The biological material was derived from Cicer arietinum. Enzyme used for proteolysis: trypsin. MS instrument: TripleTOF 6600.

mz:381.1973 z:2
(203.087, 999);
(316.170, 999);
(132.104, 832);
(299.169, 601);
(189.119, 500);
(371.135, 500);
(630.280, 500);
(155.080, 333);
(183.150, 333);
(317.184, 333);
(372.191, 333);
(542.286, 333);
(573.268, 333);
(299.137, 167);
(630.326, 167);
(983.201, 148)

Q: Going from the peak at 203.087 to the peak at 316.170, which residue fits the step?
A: Difference 113.083, in line with leucine or isoleucine (L/I) (residue mass 113.084).

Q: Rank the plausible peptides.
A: AMLEQGL
Match probability: 0.98

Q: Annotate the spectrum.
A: 132.104 is y1, 317.184 is y3, 203.087 is b2, 316.170 is b3, 573.268 is b5, 630.280 is b6, 542.286 is y5-NH3, 372.191 is prec-H2O++

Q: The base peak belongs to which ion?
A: The ion at m/z 203.087 is b2, corresponding to the first 2 residues (AM), charge 1+.

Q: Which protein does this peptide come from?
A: argininosuccinate synthase (LOC101489509, A0A1S2Z6B6), residues 472 to 478.